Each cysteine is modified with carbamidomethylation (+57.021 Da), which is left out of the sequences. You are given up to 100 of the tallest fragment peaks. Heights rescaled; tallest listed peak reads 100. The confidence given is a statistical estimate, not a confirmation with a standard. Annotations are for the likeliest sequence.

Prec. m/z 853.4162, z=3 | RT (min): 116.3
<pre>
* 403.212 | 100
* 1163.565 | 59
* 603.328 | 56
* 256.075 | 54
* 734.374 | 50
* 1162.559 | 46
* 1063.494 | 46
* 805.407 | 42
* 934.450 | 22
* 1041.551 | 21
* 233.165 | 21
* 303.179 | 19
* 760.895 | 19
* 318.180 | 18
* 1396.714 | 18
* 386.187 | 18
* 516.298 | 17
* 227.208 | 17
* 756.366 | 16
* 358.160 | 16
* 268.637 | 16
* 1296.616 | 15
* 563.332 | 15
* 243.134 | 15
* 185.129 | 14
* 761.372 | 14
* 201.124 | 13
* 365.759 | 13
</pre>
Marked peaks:
  403.212 y3
  516.298 y4
  603.328 y5
  734.374 y6
  805.407 y7
  934.450 y8
  1063.494 y9
  1162.559 y10
  318.180 b3
  1396.714 b13
  386.187 y3-NH3
  233.165 a2
  201.124 internal-SI
  358.160 internal-VEE
  1163.565 y10 M+1
First choice: LFGLTGHVNTPCVVEEAMSIPMR, 90%
Modified residues: only the fixed ones | Chemical formula: C111H180N30O33S3 | Calculated mass: 2557.2491 Da | Matched intensity: 69% | Cleavages seen: 9 of 22 | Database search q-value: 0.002 | Measured neutral mass: 2557.227 Da

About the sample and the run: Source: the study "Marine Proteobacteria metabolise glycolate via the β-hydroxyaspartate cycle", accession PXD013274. Species: Paracoccus denitrificans PD1222. Conditions of this sample: strain: PD1222; material: cells; time: mid-exponential phase; extract: SDS lysate, tryptic peptides (SP3). Enzyme: trypsin. The instrument was Q Exactive.